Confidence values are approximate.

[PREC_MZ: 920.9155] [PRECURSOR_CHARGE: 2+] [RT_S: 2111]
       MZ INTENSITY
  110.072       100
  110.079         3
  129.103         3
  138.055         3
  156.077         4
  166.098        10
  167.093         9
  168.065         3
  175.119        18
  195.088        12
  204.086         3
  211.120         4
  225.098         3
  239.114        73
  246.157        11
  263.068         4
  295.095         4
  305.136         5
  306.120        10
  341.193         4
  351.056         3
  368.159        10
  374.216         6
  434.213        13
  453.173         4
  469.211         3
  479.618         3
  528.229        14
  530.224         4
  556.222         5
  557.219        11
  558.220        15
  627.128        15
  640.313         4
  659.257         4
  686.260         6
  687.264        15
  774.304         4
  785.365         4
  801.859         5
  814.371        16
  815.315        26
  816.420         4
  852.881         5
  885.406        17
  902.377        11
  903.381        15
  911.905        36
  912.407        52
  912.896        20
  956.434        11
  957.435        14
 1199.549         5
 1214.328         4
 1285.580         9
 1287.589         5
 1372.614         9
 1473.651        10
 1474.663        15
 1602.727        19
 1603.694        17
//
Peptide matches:
- HTQ[Deamidated]TSSGGQAASSHEQAR [0.98]
PTMs: deamidation on Q3
Molecular formula: C71H113N27O31
Monoisotopic mass: 1839.8096 Da
Cleavages seen: 10 of 17
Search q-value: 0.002
Organism: Homo sapiens
Observed mass: 1839.816 Da
Residues the ladder does not order: H1-T2, S6-A10, H14-E15
Labelled peaks: {"immonium H": 110.072, "y1": 175.119, "a2": 211.120, "int SH": 225.098, "b2": 239.114, "y2": 246.157, "b3": 368.159, "y3": 374.216, "b4": 469.211, "y5": 640.313, "y16^2+": 801.859, "y7": 814.371, "y8": 885.406, "precursor-H2O^2+": 911.905, "precursor-NH3^2+": 912.407, "y13": 1285.580, "y14": 1372.614, "y15": 1473.651, "y15 isotope": 1474.663, "y16": 1602.727}

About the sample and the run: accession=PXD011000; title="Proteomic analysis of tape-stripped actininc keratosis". Sample source (organism): Homo sapiens. Sample details: material: skin stratum corneum (tape strip); clinical group: actinic keratosis lesion. The protein sample was treated with trypsin for digestion. MS/MS on Q Exactive, fragmentation by HCD.